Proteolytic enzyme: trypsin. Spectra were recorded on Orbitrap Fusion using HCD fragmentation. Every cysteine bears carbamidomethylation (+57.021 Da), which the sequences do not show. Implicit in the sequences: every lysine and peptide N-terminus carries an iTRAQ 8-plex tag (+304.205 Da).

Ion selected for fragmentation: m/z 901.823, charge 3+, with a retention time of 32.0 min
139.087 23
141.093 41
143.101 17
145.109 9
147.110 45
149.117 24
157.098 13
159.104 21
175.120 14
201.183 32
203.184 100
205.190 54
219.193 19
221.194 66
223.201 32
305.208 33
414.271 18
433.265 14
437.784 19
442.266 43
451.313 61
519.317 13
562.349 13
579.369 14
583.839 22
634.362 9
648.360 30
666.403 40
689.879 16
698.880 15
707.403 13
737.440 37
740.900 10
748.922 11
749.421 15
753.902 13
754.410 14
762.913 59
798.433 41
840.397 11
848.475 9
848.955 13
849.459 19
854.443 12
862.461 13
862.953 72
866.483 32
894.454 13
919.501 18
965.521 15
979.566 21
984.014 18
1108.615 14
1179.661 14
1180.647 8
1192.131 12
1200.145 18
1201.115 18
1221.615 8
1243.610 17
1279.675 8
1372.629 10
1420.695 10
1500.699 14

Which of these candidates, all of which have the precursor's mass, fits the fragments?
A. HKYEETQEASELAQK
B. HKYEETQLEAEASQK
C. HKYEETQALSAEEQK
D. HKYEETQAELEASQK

Candidate D. For the b and y ions, the match counts are 12 for A, 15 for B, 12 for C and 19 for D.

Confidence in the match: confident, 99%
Peak assignments:
414.271 → a1
437.784 → b2^2
442.266 → b1
451.313 → y1
519.317 → b3^2
562.349 → y2-NH3
579.369 → y2
583.839 → b4^2
648.360 → b5^2
666.403 → y3
689.879 → b6-H2O^2
698.880 → b6^2
737.440 → y4
753.902 → b7-H2O^2
754.410 → b7-NH3^2
762.913 → b7^2
798.433 → b8^2
848.475 → y5-H2O
849.459 → y5-NH3
854.443 → b9-NH3^2
862.953 → b9^2
866.483 → y5
919.501 → b10^2
979.566 → y6
984.014 → b11^2
1108.615 → y7
1179.661 → y8